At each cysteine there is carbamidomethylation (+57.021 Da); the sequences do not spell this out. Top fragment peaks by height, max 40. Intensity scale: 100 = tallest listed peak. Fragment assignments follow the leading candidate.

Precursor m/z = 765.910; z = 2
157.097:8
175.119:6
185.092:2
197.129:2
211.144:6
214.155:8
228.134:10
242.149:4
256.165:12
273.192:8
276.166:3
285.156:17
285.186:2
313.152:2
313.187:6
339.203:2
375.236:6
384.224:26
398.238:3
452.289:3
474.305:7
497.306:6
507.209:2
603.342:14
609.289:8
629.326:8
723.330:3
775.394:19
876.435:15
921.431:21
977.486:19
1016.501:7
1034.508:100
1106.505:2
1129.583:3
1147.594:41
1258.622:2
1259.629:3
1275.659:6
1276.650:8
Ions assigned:
m/z 1034.508: y10+
m/z 1147.594: y11+
m/z 384.224: b4+
m/z 775.394: y7+
m/z 977.486: y9+
m/z 285.156: internal GVQ
m/z 876.435: y8+
m/z 603.342: y5+
m/z 256.165: b3+
m/z 228.134: internal VQ
m/z 214.155: internal QI-CO
m/z 629.326: y12-H2O++
m/z 157.097: b2+
m/z 1016.501: y10-H2O+
m/z 474.305: y4+
m/z 175.119: y1+
m/z 375.236: y3+
m/z 1275.659: y12+
m/z 497.306: b5+
m/z 242.149: internal QI
m/z 276.166: y2+
m/z 398.238: internal GVQI
m/z 1129.583: y11-H2O+
m/z 1259.629: y12-NH3+ isotope
m/z 1258.622: y12-NH3+
Match: VGVQIGTTGDEVVTR - confident
Modifications: none | Formula: C64H111N19O24 | Calculated monoisotopic mass: 1529.8049 Da | Intensity explained: 82% | Bond coverage: 12 of 14 | Source protein: Basic amino acid ABC transporter substrate-binding protein (B9G79_14375, A0A1Z3NB42) | Species: Bdellovibrio bacteriovorus | Observed mass: 1529.805 Da | Order not fixed by the main ion series: V1-G2, G9-D10

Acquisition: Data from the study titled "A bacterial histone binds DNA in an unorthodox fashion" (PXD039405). Sample conditions: organism: Bdellovibrio bacteriovorus; material: cells; extract: whole cell extract; method: Q Exactive, HCD, 120 min gradient. Proteolytic enzyme: trypsin. Peptides were fragmented with HCD.